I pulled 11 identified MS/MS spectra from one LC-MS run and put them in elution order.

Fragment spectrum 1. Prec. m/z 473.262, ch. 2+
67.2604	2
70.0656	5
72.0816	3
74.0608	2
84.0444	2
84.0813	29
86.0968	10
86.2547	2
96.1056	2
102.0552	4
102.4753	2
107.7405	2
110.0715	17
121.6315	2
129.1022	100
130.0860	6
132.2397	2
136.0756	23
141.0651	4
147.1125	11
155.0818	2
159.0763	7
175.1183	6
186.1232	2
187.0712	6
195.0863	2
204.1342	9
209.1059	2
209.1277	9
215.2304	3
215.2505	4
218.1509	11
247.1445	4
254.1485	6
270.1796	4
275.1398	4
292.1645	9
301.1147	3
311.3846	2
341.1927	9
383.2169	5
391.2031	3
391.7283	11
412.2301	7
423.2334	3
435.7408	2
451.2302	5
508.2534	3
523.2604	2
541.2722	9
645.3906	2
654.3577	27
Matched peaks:
147.11  y1 +K
204.13  y2 +G
341.19  y3 +H
412.23  y4 +A
541.27  y5 +E
654.36  y6 +I
391.73  y7++ +K
292.16  b2 +YK
129.10  y1-H2O
130.09  y1-NH3
186.12  y2-H2O
523.26  y5-H2O
383.22  y7-NH3++
275.14  b2-NH3
391.20  b7-H2O++
451.23  internal IEAH
84.04  immonium E-H2O
84.08  immonium K-NH3
86.10  immonium L/I
102.06  immonium E
110.07  immonium H
136.08  immonium Y
Match: YKIEAHGK
Probability: 99%
PTMs: none | Monoisotopic mass: 944.5080 Da | Bonds covered: 7 of 7 | Protein match: Titin (Ttn, A0A8I5ZUN3) | Observed mass: 944.509 Da

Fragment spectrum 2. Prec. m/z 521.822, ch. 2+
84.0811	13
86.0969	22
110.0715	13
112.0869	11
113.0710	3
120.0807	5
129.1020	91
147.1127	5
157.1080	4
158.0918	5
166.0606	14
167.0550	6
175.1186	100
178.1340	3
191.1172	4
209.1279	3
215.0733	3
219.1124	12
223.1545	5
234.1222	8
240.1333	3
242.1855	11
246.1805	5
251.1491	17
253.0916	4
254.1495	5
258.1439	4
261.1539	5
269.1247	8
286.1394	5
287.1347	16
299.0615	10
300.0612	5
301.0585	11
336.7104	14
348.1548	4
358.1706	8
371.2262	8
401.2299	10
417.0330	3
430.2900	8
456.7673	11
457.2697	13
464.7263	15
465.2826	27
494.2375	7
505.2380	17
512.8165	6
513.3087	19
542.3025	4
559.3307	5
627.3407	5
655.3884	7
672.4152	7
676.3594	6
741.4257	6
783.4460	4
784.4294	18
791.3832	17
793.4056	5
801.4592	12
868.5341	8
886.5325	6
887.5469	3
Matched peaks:
175.12  y1 +R
430.29  y3 +VR
559.33  y4 +E
672.42  y5 +L
336.71  y5++
801.46  y6 +E
401.23  y6++
465.28  y7++ +K
242.19  b2 +LK
371.23  b3 +E
868.53  b7
157.11  y1-H2O
158.09  y1-NH3
542.30  y4-NH3
655.39  y5-NH3
783.45  y6-H2O
784.43  y6-NH3
456.77  y7-NH3++
512.82  precursor-H2O++
513.31  precursor-NH3++
240.13  internal KE-H2O
258.14  internal KE
84.08  immonium K-NH3
86.10  immonium L/I
112.09  immonium R-NH3
Match: LKELEVRR
Probability: 99%
PTMs: none | Monoisotopic mass: 1041.6295 Da | Bonds covered: 6 of 7 | Protein match: NADH dehydrogenase [ubiquinone] 1 beta subcomplex subunit 5, mitochondrial (Ndufb5, D4A565) | Observed mass: 1041.629 Da

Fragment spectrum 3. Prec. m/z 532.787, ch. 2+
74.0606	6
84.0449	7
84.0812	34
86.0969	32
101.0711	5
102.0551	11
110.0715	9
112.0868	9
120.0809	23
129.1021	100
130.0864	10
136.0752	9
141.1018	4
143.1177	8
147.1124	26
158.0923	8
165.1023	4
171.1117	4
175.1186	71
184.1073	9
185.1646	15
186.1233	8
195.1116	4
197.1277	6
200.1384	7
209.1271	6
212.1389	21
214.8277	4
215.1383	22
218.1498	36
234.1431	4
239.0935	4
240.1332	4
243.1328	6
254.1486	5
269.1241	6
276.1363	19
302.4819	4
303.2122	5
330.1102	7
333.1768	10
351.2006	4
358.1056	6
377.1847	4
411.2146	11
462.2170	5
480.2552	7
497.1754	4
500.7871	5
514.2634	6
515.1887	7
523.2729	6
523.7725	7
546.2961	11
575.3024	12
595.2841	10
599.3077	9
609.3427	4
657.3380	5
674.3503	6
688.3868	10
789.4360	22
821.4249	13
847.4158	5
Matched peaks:
147.11  y1 +K
218.15  y2 +A
333.18  y3 +D
462.22  y4 +E
575.30  y5 +I
688.39  y6 +I
789.44  y7 +T
276.14  b2 +M(+15.99)K
377.18  b3 +T
847.42  b7
129.10  y1-H2O
130.09  y1-NH3
200.14  y2-H2O
212.14  b2-CH4SO
500.79  precursor-CH4SO++
74.06  immonium T
84.04  immonium E-H2O
84.08  immonium K-NH3
86.10  immonium L/I
102.06  immonium E
Match: M(+15.99)KTIIEDAK
Probability: 99%
PTMs: oxidation on M1 | Monoisotopic mass: 1063.5583 Da | Bonds covered: 7 of 8 | Protein match: MICOS complex subunit Mic60 (Immt, Q3KR86) | Observed mass: 1063.559 Da

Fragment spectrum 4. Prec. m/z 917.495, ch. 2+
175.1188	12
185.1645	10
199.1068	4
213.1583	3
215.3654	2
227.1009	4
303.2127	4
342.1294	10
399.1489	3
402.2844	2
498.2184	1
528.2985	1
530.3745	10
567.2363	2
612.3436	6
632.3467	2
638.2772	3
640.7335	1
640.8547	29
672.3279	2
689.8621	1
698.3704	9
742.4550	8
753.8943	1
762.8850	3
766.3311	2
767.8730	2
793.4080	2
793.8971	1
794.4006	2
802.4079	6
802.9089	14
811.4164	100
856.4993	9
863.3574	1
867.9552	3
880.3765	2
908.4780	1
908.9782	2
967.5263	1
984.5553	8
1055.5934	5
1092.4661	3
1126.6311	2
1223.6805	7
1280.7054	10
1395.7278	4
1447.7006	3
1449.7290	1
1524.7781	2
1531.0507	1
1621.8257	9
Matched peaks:
175.12  y1 +R
303.21  y2 +K
402.28  y3 +V
530.37  y4 +K
742.46  y6 +PD
856.50  y7 +N
984.56  y8 +Q
1055.59  y9 +A
528.30  y9++
1126.63  y10 +A
1223.68  y11 +P
612.34  y11++
1280.71  y12 +G
640.85  y12++
1395.73  y13 +D
698.37  y13++
1524.78  y14 +E
762.89  y14++
1621.83  y15 +P
811.42  y15++
867.96  y16++ +I
213.16  b2 +VI
967.53  y8-NH3
632.35  y12-NH3++
689.86  y13-NH3++
802.41  y15-H2O++
802.91  y15-NH3++
185.16  a2
908.48  precursor-H2O++
908.98  precursor-NH3++
199.11  internal PE-CO
227.10  internal PE
342.13  internal PED
399.15  internal PEDG
567.24  internal PEDGPA
Match: VIPEDGPAAQNPDKVKR
Probability: 99%
PTMs: none | Monoisotopic mass: 1832.9745 Da | Bonds covered: 15 of 16 | Observed mass: 1832.975 Da

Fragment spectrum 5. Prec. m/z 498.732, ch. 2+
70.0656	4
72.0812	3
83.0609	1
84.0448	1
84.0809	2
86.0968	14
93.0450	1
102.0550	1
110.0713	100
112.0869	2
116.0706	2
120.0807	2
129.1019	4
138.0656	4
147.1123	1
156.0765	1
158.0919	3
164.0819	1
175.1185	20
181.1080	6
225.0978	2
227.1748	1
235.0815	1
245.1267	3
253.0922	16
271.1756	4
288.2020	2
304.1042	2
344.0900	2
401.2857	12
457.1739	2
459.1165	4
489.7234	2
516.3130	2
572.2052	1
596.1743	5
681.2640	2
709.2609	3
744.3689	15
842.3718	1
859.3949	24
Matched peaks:
175.12  y1 +R
288.20  y2 +L
401.29  y3 +L
516.31  y4 +D
744.37  y5 +C(+125.05)
859.39  y6 +D
253.09  b2 +HD
596.17  b4 +C(+125.05)D
709.26  b5 +L
158.09  y1-NH3
271.18  y2-NH3
842.37  y6-NH3
235.08  b2-H2O
225.10  a2
681.26  a5
489.72  precursor-H2O++
227.17  internal LL
344.09  internal DC(+125.05)
457.17  internal C(+125.05)DL
459.12  internal DC(+125.05)D
86.10  immonium L/I
110.07  immonium H
112.09  immonium R-NH3
Match: HDC(+125.05)DLLR
Probability: 99%
PTMs: N-ethylmaleimide on C3 | Monoisotopic mass: 995.4495 Da | Bonds covered: 6 of 6 | Observed mass: 995.449 Da

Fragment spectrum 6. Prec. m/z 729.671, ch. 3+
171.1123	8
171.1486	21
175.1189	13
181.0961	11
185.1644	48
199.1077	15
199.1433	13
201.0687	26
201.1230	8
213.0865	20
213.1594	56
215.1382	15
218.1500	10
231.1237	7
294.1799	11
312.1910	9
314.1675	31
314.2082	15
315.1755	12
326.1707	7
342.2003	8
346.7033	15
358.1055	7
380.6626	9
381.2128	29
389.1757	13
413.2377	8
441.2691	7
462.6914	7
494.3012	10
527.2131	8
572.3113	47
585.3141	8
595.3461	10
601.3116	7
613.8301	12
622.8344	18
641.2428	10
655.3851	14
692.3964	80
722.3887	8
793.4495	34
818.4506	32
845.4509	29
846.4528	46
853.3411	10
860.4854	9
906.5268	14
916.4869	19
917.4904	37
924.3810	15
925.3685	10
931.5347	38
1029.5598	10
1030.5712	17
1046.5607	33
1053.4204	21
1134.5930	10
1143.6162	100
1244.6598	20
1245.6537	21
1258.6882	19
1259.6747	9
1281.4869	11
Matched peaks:
218.15  y2 +AK
381.21  y3 +Y
494.30  y4 +I
595.35  y5 +T
692.40  y6 +P
346.70  y6++
793.45  y7 +T
906.53  y8 +L
1134.59  y9 +C(+125.05)
853.34  b6
924.38  b7 +A
462.69  b7++
1053.42  b8 +E
527.21  b8++
1281.49  b9 +C(+125.05)
641.24  b9++
201.12  y2-NH3
294.18  internal LTP-H2O
312.19  internal LTP
413.24  internal LTPT
Match: KHNNC(+125.05)MAEC(+125.05)LTPTIYAK
Probability: 99%
PTMs: N-ethylmaleimide on C5 and N-ethylmaleimide on C9 | Monoisotopic mass: 2185.9959 Da | Bonds covered: 10 of 16 | Observed mass: 2185.991 Da

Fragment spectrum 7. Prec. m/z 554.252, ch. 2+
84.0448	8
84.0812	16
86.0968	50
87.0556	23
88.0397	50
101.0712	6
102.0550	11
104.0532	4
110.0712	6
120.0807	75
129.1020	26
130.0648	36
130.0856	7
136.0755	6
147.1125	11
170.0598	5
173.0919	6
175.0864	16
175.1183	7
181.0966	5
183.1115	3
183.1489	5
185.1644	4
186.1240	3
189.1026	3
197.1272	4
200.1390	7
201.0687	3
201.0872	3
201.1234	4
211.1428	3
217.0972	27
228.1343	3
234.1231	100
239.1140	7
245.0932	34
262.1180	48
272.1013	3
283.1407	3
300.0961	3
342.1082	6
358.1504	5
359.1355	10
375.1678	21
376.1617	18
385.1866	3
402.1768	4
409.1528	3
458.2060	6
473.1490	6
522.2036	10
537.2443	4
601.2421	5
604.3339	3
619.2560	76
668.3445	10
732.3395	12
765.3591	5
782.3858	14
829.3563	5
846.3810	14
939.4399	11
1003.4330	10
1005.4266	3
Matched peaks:
147.11  y1 +K
375.17  y2 +C(+125.05)
522.20  y3 +M(+15.99)
619.26  y4 +P
732.34  y5 +L
846.38  y6 +N
262.12  b2 +NF
376.16  b3 +N
129.10  y1-H2O
130.09  y1-NH3
458.21  y3-CH4SO
601.24  y4-H2O
668.34  y5-CH4SO
782.39  y6-CH4SO
829.36  y6-NH3
245.09  b2-NH3
358.15  b3-H2O
359.14  b3-NH3
87.06  a1
234.12  a2
183.15  internal LP-CO
200.14  internal NL-CO
211.14  internal LP
228.13  internal NL
473.15  internal PM(+15.99)C(+125.05)
84.08  immonium K-NH3
86.10  immonium L/I
104.05  immonium M
120.08  immonium F
Match: NFNLPM(+15.99)C(+125.05)K
Probability: 99%
PTMs: oxidation on M6 and N-ethylmaleimide on C7 | Monoisotopic mass: 1106.4889 Da | Bonds covered: 6 of 7 | Protein match: Succinyl-CoA:3-ketoacid coenzyme A transferase 1, mitochondrial (Oxct1, B2GV06) | Observed mass: 1106.489 Da

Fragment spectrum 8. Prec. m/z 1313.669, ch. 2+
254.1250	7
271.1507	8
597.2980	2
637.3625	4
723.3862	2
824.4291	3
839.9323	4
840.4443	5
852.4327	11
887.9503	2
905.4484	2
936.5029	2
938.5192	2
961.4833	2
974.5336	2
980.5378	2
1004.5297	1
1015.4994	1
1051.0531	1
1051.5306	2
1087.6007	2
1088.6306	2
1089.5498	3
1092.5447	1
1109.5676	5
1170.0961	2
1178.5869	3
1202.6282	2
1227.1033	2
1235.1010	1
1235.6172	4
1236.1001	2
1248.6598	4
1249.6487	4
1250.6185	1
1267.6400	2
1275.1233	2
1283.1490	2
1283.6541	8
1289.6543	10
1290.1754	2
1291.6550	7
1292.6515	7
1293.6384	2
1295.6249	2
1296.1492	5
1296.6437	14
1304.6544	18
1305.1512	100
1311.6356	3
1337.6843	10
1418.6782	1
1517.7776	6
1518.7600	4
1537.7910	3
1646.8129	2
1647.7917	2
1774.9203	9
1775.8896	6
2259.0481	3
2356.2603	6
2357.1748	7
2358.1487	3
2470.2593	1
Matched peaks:
597.30  y5
824.43  y7 +LN
961.48  y8 +H
1089.55  y10 +GA
1202.63  y11 +I
1289.65  y12 +S
1418.68  y13 +E
1517.78  y14 +V
1646.81  y15 +E
1774.92  y16 +K
887.95  y16++
1178.59  y22++
271.15  b2 +NR
723.39  b7
852.43  b8 +E
980.54  b9 +K
1109.57  b10 +E
1337.68  b12 +VE
1537.79  b14 +SI
1051.05  b20++
1015.50  y9-NH3
1170.10  y22-NH3++
254.13  b2-NH3
1092.54  b10-NH3
1304.65  precursor-H2O++
1305.15  precursor-NH3++
Match: NRPGNALEKEVESIGAHLNAYSTR
Probability: 99%
PTMs: none | Monoisotopic mass: 2625.3259 Da | Bonds covered: 13 of 23 | Protein match: Cytochrome b-c1 complex subunit 1, mitochondrial (Uqcrc1, Q68FY0) | Observed mass: 2625.323 Da

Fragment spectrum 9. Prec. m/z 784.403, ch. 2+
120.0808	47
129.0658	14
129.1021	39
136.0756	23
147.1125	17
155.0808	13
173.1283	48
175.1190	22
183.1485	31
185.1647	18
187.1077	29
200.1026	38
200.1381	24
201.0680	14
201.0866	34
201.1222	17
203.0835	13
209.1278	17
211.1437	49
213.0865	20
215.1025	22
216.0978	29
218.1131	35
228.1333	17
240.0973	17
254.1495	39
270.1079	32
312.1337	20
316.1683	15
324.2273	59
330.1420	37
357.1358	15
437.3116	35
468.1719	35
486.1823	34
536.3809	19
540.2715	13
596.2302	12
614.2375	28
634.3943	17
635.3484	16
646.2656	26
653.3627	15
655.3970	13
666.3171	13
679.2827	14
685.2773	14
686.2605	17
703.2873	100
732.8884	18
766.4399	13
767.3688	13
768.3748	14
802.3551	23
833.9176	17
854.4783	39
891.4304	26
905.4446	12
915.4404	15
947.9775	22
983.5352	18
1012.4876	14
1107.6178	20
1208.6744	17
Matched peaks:
218.11  y2 +QA
646.27  y6
703.29  y7 +G
802.36  y8 +V
915.44  y9 +L
330.14  b3 +NSQ
540.27  b5 +PL
653.36  b6 +L
766.44  b7 +L
200.10  y2-H2O
201.09  y2-NH3
685.28  y7-H2O
686.26  y7-NH3
635.35  b6-H2O
254.15  internal VGP
270.11  internal GPD
324.23  internal PLL
437.31  internal PLLL
536.38  internal PLLLV
Match: NSQPLLLVGPDSEQA
Probability: 99%
PTMs: none | Monoisotopic mass: 1566.7890 Da | Bonds covered: 7 of 14 | Protein match: Tripartite motif-containing protein 72 (Trim72, A0JPQ4) | Observed mass: 1566.791 Da

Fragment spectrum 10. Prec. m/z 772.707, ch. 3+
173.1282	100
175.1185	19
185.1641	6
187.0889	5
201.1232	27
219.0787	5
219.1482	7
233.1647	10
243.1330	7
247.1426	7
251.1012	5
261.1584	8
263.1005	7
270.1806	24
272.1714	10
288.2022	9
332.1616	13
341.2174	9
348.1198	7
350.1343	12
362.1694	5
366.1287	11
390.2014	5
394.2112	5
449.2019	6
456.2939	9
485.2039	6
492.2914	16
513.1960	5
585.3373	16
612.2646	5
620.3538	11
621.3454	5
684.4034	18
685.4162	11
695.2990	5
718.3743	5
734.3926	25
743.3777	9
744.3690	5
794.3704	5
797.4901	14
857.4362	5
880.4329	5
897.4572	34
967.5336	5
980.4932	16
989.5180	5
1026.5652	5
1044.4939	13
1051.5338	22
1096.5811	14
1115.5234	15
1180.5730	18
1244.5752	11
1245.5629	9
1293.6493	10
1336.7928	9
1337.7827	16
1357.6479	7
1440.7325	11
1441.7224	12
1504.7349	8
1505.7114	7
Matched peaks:
175.12  y1 +R
288.20  y2 +I
492.29  y4 +GF
620.35  y5 +Q
734.39  y6 +N
897.46  y7 +Y
1044.49  y8 +M(+15.99)
1115.52  y9 +A
1244.58  y10 +E
1357.65  y11 +L
1504.73  y12 +F
201.12  b2 +SI
880.43  y7-NH3
980.49  y8-CH4SO
1051.53  y9-CH4SO
1180.57  y10-CH4SO
1293.65  y11-CH4SO
1440.73  y12-CH4SO
695.30  b6-H2O
794.37  b7-H2O
173.13  a2
219.08  internal AM(+15.99)
219.15  internal FV-CO
233.16  internal FL-CO
243.13  internal LE
247.14  internal FV
251.10  internal YS
261.16  internal FL
263.10  internal DF
348.12  internal EAM(+15.99)
350.13  internal SDF
362.17  internal DFV
366.13  internal YSD
390.20  internal FLE
394.21  internal FVF
449.20  internal SDFV
513.20  internal YSDF
Match: SIYSDFVFLEAM(+15.99)YNQGFIR
Probability: 99%
PTMs: oxidation on M12 | Monoisotopic mass: 2315.0933 Da | Bonds covered: 12 of 18 | Observed mass: 2315.099 Da

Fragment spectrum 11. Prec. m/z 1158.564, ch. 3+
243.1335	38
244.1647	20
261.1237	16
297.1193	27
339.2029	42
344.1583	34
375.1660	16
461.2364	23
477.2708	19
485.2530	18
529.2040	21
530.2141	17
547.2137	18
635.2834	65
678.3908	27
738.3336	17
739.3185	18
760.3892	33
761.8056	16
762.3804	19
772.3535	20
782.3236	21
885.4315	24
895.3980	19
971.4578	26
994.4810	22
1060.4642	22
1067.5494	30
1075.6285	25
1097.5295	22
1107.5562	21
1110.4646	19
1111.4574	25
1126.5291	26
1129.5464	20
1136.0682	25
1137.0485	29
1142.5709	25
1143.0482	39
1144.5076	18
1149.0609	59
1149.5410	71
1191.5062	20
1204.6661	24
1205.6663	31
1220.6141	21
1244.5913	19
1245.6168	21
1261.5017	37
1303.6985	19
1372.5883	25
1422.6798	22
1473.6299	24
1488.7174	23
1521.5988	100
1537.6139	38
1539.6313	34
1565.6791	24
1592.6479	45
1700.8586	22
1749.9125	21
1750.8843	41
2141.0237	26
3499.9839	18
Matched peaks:
375.17  y2 +C(+125.05)K
635.28  y4 +PY
782.32  y5 +M(+15.99)
895.40  y6 +L
994.48  y7 +V
1107.56  y8 +L
1422.68  y11 +IDS
243.13  b2 +LE
1245.62  y10-CH4SO
1097.53  y18-H2O++
1129.55  b11-H2O
1244.59  b12-H2O
Match: LELPQYTASGSDVESPYTLIDSLVLM(+15.99)PYC(+125.05)K
Probability: 90%
PTMs: oxidation on M26 and N-ethylmaleimide on C29 | Monoisotopic mass: 3472.6670 Da | Bonds covered: 8 of 29 | Observed mass: 3472.670 Da

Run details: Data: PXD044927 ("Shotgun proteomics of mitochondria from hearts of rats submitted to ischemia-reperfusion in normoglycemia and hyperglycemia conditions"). Organism of origin: Rattus norvegicus. Experimental condition: material: cardiac mitochondria; treatment: ex vivo ischemia-reperfusion; medium: hyperglycemic Krebs-Henseleit buffer. Protein cleavage by trypsin. Acquisition instrument: Q Exactive HF.